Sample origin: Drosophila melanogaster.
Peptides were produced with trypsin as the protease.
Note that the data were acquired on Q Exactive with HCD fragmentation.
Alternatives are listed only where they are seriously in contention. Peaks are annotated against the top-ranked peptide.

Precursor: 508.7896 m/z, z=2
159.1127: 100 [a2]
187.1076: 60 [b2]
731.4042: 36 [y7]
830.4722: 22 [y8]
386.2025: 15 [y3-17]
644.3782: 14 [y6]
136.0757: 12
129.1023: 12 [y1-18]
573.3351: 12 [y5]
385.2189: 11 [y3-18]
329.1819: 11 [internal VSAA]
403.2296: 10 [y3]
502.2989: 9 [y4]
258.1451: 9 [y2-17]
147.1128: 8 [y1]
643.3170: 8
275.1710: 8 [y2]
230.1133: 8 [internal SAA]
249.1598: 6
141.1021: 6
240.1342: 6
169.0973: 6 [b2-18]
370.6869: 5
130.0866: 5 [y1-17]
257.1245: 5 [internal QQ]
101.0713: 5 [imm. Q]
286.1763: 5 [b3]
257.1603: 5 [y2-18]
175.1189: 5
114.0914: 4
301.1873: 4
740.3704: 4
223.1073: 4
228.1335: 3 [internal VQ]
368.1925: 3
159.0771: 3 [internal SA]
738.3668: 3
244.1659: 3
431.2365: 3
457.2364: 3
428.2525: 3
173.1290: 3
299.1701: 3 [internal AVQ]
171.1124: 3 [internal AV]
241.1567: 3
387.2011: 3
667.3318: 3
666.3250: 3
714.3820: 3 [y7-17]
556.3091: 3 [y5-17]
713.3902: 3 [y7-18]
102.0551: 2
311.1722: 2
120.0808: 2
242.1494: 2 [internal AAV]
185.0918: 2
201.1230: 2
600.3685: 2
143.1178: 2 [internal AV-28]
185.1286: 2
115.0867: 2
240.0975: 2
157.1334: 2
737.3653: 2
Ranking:
1) SVVSAAVQQK 99%
Modifications: none | Precursor mass error: -1.5 ppm | Intensity explained: 77% | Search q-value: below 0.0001 | Order not fixed by the main ion series: S1-V2